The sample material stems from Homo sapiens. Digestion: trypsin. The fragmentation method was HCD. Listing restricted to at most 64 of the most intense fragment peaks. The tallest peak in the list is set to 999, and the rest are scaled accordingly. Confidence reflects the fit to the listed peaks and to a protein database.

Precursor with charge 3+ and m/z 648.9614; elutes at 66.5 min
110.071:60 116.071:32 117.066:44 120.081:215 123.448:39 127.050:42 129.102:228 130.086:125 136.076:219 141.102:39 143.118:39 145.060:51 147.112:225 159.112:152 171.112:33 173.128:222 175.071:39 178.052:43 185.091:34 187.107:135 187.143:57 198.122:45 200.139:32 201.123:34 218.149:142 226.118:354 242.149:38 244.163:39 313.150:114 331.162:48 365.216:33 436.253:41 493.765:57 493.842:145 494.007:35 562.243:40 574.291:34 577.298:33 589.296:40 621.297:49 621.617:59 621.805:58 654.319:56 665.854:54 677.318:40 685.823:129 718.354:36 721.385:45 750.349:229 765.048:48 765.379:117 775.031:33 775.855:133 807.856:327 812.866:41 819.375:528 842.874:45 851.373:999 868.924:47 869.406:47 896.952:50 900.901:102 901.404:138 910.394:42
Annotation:
y1	147.11
y2	218.15
y3	365.22
y4	436.25
y10++	621.30
y11++	685.82
y12++	750.35
y13++	807.86
y14++	851.37
y15++	900.90
b2	145.06
b4	331.16
y1-H2O	129.10
y1-NH3	130.09
y2-H2O	200.14
y2-NH3	201.12
y13-CH4SO++	775.86
y14-CH4SO++	819.38
b2-H2O	127.05
b3-H2O	226.12
b4-H2O	313.15
a2	117.07
int. SV-CO	159.11
int. SV	187.11
immonium F	120.08
y15++ iso1	901.40
Assignment: GSVSDEEMM(ox)ELREAFAK
Probability correct: 50%
Also possible: GSVSDEEM(ox)MELREAFAK 45%
Same sequence; the site is what is uncertain.
From protein: Plastin-2 (LCP1, P13796)
Residues: 4-20
Taxon: Homo sapiens